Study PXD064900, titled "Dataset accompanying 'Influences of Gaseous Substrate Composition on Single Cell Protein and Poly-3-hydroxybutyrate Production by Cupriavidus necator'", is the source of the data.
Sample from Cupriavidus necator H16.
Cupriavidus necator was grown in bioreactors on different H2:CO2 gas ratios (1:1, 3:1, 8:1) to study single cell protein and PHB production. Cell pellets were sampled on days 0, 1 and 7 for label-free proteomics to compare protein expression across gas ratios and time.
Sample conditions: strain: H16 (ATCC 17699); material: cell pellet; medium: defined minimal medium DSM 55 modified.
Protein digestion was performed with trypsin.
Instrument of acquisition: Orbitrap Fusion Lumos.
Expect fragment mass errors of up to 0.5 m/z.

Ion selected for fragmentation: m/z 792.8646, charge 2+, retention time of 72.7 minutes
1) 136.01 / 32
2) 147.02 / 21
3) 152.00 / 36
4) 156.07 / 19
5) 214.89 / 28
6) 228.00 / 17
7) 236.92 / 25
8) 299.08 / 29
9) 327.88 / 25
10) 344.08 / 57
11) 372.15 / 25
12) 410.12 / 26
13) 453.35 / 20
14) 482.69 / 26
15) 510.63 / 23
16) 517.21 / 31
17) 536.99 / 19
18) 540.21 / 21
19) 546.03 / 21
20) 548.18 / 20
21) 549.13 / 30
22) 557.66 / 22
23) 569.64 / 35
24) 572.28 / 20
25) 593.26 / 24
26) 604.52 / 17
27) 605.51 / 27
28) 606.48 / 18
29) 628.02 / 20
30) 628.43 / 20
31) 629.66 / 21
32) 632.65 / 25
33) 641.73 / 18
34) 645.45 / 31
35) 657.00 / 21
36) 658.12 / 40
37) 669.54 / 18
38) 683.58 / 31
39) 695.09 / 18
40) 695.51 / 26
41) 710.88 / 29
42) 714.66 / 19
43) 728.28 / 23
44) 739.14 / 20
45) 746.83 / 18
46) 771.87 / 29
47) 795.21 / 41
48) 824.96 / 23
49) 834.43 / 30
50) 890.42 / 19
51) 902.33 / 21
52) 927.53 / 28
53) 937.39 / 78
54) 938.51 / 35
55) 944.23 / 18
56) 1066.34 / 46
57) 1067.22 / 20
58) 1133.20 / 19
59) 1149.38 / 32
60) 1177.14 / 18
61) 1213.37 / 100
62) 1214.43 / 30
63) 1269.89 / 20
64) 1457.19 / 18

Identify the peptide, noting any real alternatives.
TGNVM(+15.99)ELEFENGTK
Confidence: confident, 99%

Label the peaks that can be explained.
147.02 (y1), 344.08 (a4), 372.15 (b4), 548.18 (y5), 657.00 (y11++), 695.09 (y6), 890.42 (b8), 937.39 (y8), 938.51 (y8 isotope), 1066.34 (y9), 1067.22 (y9 isotope), 1149.38 (b10-NH3), 1213.37 (y10), 1214.43 (y10 isotope)

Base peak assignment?
m/z 1213.37 corresponds to y10, i.e. the last 10 residues (MELEFENGTK), charge 1+.

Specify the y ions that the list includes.
y1, y5, y6, y8, y9, y10 and y11.

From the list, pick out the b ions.
b4 and b8.